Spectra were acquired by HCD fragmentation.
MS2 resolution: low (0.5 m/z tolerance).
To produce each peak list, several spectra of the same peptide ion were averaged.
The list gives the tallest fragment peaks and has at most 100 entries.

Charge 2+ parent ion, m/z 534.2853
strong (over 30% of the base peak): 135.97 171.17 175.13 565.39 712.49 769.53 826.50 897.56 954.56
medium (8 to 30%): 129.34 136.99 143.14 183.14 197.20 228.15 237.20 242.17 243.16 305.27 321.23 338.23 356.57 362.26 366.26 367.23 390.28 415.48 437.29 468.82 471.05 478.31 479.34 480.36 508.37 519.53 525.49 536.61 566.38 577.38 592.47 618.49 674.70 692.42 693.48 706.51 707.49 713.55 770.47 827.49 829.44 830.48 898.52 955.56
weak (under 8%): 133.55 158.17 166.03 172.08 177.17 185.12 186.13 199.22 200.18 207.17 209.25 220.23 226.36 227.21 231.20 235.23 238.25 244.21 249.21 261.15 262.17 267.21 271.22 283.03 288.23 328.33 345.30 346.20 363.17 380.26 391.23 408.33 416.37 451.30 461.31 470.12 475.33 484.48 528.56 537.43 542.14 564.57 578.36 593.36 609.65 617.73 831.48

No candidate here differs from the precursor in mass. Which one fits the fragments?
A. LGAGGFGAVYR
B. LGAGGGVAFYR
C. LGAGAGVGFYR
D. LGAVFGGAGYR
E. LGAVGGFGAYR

A; LGAGGFGAVYR. Looking at matched b and y ions, we get 14 for A, 11 for B, 10 for C, 8 for D and 7 for E.

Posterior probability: 99%
Peak annotations: 135.97 = imm Y, 143.14 = a2, 158.17 = y1-NH3, 171.17 = b2, 175.13 = y1, 242.17 = b3, 271.22 = a4, 321.23 = y2-NH3, 338.23 = y2, 437.29 = y3, 475.33 = a6, 508.37 = y4, 525.49 = prec-H2O^2, 565.39 = y5, 566.38 = y5 iso1, 712.49 = y6, 713.55 = y6 iso1, 769.53 = y7, 770.47 = y7 iso1, 826.50 = y8, 827.49 = y8 iso1, 897.56 = y9, 898.52 = y9 iso1, 954.56 = y10, 955.56 = y10 iso1